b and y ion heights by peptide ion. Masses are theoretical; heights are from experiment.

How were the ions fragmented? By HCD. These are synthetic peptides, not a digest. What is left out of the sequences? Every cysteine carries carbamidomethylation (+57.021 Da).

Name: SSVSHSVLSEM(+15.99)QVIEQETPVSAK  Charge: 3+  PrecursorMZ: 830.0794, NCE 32
  147.113 / 25 y(1)
  175.071 / 6 b(2)
  218.150 / 12 y(2)
  251.155 / 7 y(5)^2
  305.182 / 45 y(3)
  498.231 / 22 b(5)
  501.303 / 100 y(5)
  507.249 / 8 b(10)^2
  580.766 / 14 b(11)^2
  585.263 / 25 b(6)
  602.351 / 40 y(6)
  644.796 / 21 b(12)^2
  684.331 / 45 b(7)
  694.330 / 14 b(13)^2
  731.393 / 30 y(7)
  738.374 / 6 y(13)^2
  797.415 / 74 b(8)
  859.452 / 35 y(8)
  884.447 / 16 b(9)
  988.495 / 73 y(9)
  1013.490 / 35 b(10)
  1101.579 / 81 y(10)
  1160.525 / 31 b(11)
  1200.647 / 14 y(11)
  1288.584 / 28 b(12)
  1387.652 / 18 b(13)

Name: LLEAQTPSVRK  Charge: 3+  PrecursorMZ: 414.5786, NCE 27
  147.113 / 2 y(1)
  227.175 / 21 b(2)
  293.687 / 15 y(5)^2
  303.214 / 2 y(2)
  344.211 / 4 y(6)^2
  356.218 / 4 b(3)
  402.282 / 3 y(3)
  408.240 / 6 y(7)^2
  427.255 / 4 b(4)
  443.759 / 22 y(8)^2
  489.314 / 9 y(4)
  508.280 / 65 y(9)^2
  555.314 / 2 b(5)
  564.822 / 36 y(10)^2
  586.367 / 100 y(5)
  687.415 / 37 y(6)
  815.473 / 11 y(7)
  886.510 / 11 y(8)
  1015.553 / 2 y(9)

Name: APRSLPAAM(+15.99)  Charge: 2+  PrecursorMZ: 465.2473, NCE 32
  166.053 / 100 y(1)
  169.097 / 5 b(2)
  237.090 / 42 y(2)
  308.127 / 3 y(3)
  311.687 / 8 b(6)^2
  325.198 / 4 b(3)
  347.206 / 6 b(7)^2
  382.724 / 4 b(8)^2
  405.180 / 12 y(4)
  412.230 / 7 b(4)
  525.314 / 31 b(5)
  622.367 / 6 b(6)
  693.404 / 64 b(7)
  764.441 / 55 b(8)

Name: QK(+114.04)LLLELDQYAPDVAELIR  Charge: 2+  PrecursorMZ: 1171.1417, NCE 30
  175.119 / 9 y(1)
  288.203 / 5 y(2)
  371.204 / 13 b(2)
  401.287 / 6 y(3)
  484.288 / 23 b(3)
  530.330 / 8 y(4)
  597.372 / 8 b(4)
  601.367 / 14 y(5)
  700.435 / 25 y(6)
  710.456 / 11 b(5)
  815.462 / 6 y(7)
  839.499 / 12 b(6)
  912.515 / 100 y(8)
  952.583 / 11 b(7)
  983.552 / 64 y(9)
  1067.609 / 7 b(8)
  1107.112 / 4 y(18)^2
  1146.615 / 36 y(10)
  1195.668 / 4 b(9)
  1274.674 / 29 y(11)
  1358.731 / 6 b(10)
  1389.701 / 45 y(12)
  1429.769 / 8 b(11)
  1502.785 / 37 y(13)
  1631.828 / 39 y(14)
  1744.912 / 22 y(15)
  1857.996 / 13 y(16)
  1971.080 / 7 y(17)

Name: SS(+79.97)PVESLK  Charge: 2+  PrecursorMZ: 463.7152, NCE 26
  147.113 / 18 y(1)
  255.038 / 51 b(2)
  260.197 / 3 y(2)
  336.700 / 48 y(6)^2
  347.229 / 17 y(3)
  451.159 / 2 b(4)
  476.271 / 25 y(4)
  575.340 / 32 y(5)
  672.393 / 100 y(6)
  839.391 / 1 y(7)

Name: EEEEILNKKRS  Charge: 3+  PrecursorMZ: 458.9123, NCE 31
  106.050 / 12 y(1)
  259.092 / 27 b(2)
  259.674 / 5 y(4)^2
  262.151 / 10 y(2)
  316.696 / 25 y(5)^2
  373.238 / 86 y(6)^2
  390.246 / 17 y(3)
  429.780 / 87 y(7)^2
  494.301 / 76 y(8)^2
  518.341 / 15 y(4)
  558.822 / 100 y(9)^2
  623.344 / 14 y(10)^2
  632.384 / 31 y(5)
  745.468 / 20 y(6)

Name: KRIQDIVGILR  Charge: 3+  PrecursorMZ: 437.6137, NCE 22
  175.119 / 4 y(1)
  229.658 / 1 y(4)^2
  263.677 / 1 b(4)^2
  279.192 / 9 y(5)^2
  288.203 / 5 y(2)
  321.190 / 34 b(5)^2
  335.734 / 2 y(6)^2
  377.732 / 38 b(6)^2
  401.287 / 5 y(3)
  427.266 / 27 b(7)^2
  455.777 / 2 b(8)^2
  457.277 / 2 y(8)^2
  458.309 / 100 y(4)
  512.319 / 2 b(9)^2
  513.819 / 1 y(9)^2
  526.346 / 4 b(4)
  557.377 / 66 y(5)
  591.870 / 3 y(10)^2
  641.373 / 14 b(5)
  670.461 / 10 y(6)
  754.457 / 17 b(6)
  785.488 / 3 y(7)

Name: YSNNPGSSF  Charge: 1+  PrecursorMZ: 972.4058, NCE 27
  251.103 / 1 b(2)
  340.150 / 1 y(3)
  365.146 / 2 b(3)
  479.188 / 10 b(4)
  494.225 / 100 y(5)
  576.241 / 2 b(5)
  608.267 / 6 y(6)
  633.263 / 3 b(6)
  720.295 / 5 b(7)
  722.310 / 1 y(7)
  807.327 / 4 b(8)

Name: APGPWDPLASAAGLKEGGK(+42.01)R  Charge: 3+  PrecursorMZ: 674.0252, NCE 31
  169.097 / 7 b(2)
  175.119 / 3 y(1)
  226.119 / 3 b(3)
  358.706 / 5 y(6)^2
  402.246 / 1 y(3)
  415.248 / 1 y(7)^2
  443.759 / 3 y(8)^2
  459.267 / 10 y(4)
  479.277 / 5 y(9)^2
  514.796 / 1 y(10)^2
  558.312 / 6 y(11)^2
  588.310 / 21 y(5)
  593.831 / 8 y(12)^2
  624.278 / 7 b(6)
  698.899 / 100 y(14)^2
  716.405 / 15 y(6)
  756.412 / 32 y(15)^2
  829.489 / 4 y(7)
  834.414 / 4 b(8)
  849.452 / 16 y(16)^2
  886.510 / 15 y(8)
  897.979 / 11 y(17)^2
  905.452 / 1 b(9)
  926.489 / 37 y(18)^2
  957.548 / 10 y(9)
  975.016 / 2 y(19)^2
  992.484 / 3 b(10)
  1028.585 / 6 y(10)
  1063.521 / 1 b(11)
  1115.617 / 9 y(11)
  1186.654 / 7 y(12)
  1191.579 / 4 b(13)
  1299.738 / 1 y(13)
  1396.791 / 6 y(14)

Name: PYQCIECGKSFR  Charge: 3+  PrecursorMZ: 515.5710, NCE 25
  175.119 / 2 y(1)
  261.123 / 30 b(2)
  297.672 / 3 y(5)^2
  322.187 / 2 y(2)
  377.687 / 18 y(6)^2
  389.182 / 13 b(3)
  409.219 / 12 y(3)
  442.208 / 6 y(7)^2
  498.750 / 11 y(8)^2
  537.314 / 2 y(4)
  549.213 / 9 b(4)
  578.766 / 57 y(9)^2
  594.336 / 12 y(5)
  642.795 / 100 y(10)^2
  662.297 / 5 b(5)
  724.326 / 94 y(11)^2
  754.366 / 14 y(6)
  791.339 / 6 b(6)
  883.409 / 10 y(7)
  996.493 / 4 y(8)
  1156.524 / 5 y(9)

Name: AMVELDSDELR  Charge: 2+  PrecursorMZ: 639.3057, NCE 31
  175.119 / 25 y(1)
  203.085 / 100 b(2)
  288.203 / 14 y(2)
  302.153 / 28 b(3)
  417.246 / 13 y(3)
  424.211 / 2 y(7)^2
  431.196 / 16 b(4)
  532.273 / 8 y(4)
  538.267 / 5 y(9)^2
  544.280 / 3 b(5)
  619.305 / 38 y(5)
  734.332 / 73 y(6)
  847.416 / 85 y(7)
  976.458 / 82 y(8)
  1075.527 / 49 y(9)